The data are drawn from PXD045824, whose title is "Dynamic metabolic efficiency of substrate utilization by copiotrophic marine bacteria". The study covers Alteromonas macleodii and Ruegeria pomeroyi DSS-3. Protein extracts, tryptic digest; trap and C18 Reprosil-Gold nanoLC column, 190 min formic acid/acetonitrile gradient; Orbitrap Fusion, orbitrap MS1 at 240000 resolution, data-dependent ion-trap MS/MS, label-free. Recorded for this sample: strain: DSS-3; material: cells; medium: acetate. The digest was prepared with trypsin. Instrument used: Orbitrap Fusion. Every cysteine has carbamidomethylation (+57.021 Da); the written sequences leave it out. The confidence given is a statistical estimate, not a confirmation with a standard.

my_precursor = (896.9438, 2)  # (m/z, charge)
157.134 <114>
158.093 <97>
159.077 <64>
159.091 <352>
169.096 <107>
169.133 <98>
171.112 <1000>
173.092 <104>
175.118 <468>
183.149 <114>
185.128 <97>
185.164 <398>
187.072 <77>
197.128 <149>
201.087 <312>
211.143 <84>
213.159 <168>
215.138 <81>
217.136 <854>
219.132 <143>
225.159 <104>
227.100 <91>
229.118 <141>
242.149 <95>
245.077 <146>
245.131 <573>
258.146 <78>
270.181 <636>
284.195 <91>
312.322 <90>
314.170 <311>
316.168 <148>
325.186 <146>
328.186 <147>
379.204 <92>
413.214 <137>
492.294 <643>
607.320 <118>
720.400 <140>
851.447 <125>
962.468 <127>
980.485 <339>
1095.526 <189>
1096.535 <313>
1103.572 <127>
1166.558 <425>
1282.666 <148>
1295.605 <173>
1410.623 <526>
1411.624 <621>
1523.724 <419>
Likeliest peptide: AVVLDEADEMLDLGFR
Match probability: 0.99
Next best: -
Molecular formula: C78H125N19O27S
Theoretical neutral mass: 1791.8713 Da
Error: +1.0 ppm
Cleavages seen: 13 of 15
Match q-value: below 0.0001
Order taken from the database: A1-V2, G14-F15
Fragment annotation:
ion	m/z
y1 +R	175.118
y3 +GF	379.204
y4 +L	492.294
y5 +D	607.320
y6 +L	720.400
y7 +M	851.447
y8 +E	980.485
y9 +D	1095.526
y10 +A	1166.558
y11 +E	1295.605
y12 +D	1410.623
y13 +L	1523.724
b2 +AV	171.112
b3 +V	270.181
y1-NH3	158.093
y8-H2O	962.468
int. AD-CO	159.077
int. EA-CO	173.092
int. VL-CO	185.164
int. AD	187.072
int. EA	201.087
int. VL	213.159
int. ML-CO	217.136
int. LD	229.118
int. DE	245.077
int. ML	245.131
int. VLD	328.186
y12 isotope	1411.624